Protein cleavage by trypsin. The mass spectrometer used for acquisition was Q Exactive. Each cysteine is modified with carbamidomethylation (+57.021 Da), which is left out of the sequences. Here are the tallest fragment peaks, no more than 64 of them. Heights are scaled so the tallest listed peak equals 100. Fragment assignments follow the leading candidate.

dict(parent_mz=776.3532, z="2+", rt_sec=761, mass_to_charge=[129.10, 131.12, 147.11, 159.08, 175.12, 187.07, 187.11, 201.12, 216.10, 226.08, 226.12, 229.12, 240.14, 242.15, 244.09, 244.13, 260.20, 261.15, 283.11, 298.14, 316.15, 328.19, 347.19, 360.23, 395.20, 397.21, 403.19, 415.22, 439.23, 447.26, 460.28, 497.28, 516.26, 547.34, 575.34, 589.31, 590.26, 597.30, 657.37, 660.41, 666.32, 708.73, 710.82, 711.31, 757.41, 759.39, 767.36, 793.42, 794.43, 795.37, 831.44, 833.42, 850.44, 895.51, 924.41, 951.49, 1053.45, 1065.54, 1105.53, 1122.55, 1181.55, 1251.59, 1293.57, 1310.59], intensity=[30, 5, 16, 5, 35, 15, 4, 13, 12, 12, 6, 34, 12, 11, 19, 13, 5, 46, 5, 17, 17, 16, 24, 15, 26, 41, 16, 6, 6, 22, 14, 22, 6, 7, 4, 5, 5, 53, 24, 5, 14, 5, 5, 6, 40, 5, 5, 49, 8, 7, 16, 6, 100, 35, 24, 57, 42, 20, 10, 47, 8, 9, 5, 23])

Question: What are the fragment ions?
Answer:
* 159.08 = a2
* 175.12 = y1
* 187.07 = b2
* 283.11 = b3-H2O
* 397.21 = y7++
* 439.23 = y3
* 597.30 = y5
* 767.36 = prec-H2O++
* 793.42 = y7
* 833.42 = y8-NH3
* 850.44 = y8
* 951.49 = y9
* 1065.54 = y10
* 1105.53 = y11-NH3
* 1122.55 = y11
* 1251.59 = y12

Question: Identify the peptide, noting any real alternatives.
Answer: GENEGNTGPVGTTYR
Conf.: 0.99

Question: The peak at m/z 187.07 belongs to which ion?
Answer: The m/z 187.07 peak is b2, meaning the first 2 residues (GE), charge 1+.

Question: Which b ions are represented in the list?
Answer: b2.